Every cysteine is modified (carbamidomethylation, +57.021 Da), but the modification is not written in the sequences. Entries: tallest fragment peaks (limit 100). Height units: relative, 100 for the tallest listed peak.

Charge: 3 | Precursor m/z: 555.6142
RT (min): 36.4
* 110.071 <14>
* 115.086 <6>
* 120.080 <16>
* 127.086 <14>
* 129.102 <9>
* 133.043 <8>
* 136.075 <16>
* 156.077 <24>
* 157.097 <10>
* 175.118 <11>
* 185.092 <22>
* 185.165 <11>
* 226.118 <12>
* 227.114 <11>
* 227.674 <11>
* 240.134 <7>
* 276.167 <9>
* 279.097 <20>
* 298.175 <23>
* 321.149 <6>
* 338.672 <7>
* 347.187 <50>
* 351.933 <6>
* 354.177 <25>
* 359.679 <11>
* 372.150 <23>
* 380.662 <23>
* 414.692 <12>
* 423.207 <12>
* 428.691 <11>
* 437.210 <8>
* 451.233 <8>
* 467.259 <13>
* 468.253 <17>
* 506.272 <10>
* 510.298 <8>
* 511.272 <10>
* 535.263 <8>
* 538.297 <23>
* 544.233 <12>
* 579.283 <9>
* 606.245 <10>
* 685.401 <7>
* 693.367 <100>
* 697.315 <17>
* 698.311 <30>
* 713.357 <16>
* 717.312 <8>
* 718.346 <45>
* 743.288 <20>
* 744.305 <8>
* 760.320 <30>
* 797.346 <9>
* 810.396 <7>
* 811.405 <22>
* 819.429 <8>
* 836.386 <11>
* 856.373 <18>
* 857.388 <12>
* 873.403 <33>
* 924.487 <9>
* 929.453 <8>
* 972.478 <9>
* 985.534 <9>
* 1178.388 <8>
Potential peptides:
* CGAHYK(carb)LVPQQLAH, probability 85%
Formula: C73H113N23O20S; Explained intensity: 51%; Protein: Cytochrome c oxidase subunit 5B, mitochondrial (COX5B, P10606); Protein positions: 116-129; Species: Homo sapiens; Precursor neutral mass: 1663.821 Da
Identified fragments: {"110.071": "H immonium", "133.043": "a1", "136.075": "Y immonium", "156.077": "y1", "226.118": "y4-NH3++", "227.114": "y2", "338.672": "y6-NH3++", "347.187": "y6++", "354.177": "internal PQQ", "372.150": "b6-NH3++", "380.662": "b6++", "428.691": "b7-NH3++", "437.210": "b7++", "451.233": "y4-NH3", "467.259": "internal PQQL", "468.253": "y4", "535.263": "b9++", "538.297": "internal PQQLA", "579.283": "y5-NH3", "693.367": "y6", "743.288": "b6-NH3", "760.320": "b6", "856.373": "b7-NH3", "873.403": "b7", "972.478": "b8"}

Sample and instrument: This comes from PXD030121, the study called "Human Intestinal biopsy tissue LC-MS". The analysed material came from Homo sapiens. Sample details: material: colon biopsy tissue; clinical group: severe ulcerative colitis; treatment: none (no infliximab history). The proteins had been digested by trypsin. The mass spectrometer used was Orbitrap Exploris 480, with HCD as the fragmentation method.